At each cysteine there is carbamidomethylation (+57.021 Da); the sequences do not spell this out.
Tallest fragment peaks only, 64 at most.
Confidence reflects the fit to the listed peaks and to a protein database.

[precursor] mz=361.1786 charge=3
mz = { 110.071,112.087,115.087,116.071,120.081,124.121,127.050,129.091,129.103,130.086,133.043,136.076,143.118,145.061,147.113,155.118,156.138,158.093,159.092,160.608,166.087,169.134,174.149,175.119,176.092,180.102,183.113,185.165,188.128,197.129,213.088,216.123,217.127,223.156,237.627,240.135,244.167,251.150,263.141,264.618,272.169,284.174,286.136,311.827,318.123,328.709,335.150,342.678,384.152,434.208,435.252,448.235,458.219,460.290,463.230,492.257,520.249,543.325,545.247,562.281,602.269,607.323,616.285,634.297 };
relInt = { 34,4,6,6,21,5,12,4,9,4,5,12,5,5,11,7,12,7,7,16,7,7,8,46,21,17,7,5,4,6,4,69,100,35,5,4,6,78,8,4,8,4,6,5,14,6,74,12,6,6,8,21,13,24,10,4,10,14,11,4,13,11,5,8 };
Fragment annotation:
175.12,y1+
335.15,y2+
448.24,y3+
562.28,y4+
251.15,b2+
463.23,b4+
520.25,b5+
634.30,b6+
158.09,y1-NH3+
318.12,y2-NH3+
545.25,y4-NH3+
602.27,y5-NH3+
616.29,b6-H2O+
223.16,a2+
492.26,a5+
384.15,internal-PDGN
110.07,imm. H
112.09,imm. R-NH3
133.04,imm. C(cam)
Candidates: {"HLPDGNICR": "99%"}
Monoisotopic mass: 1080.5135 Da; Mass error: +0.5 ppm; Bonds covered: 6 of 8; Order taken from the database: H1-L2, P3-D4

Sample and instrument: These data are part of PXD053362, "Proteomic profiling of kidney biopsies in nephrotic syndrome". This one is from Homo sapiens. Conditions of this sample: material: laser-microdissected kidney biopsy tissue (FFPE); clinical group: idiopathic nephrotic syndrome. Digestion protease: trypsin. Instrument and fragmentation method: Orbitrap Exploris 480, HCD.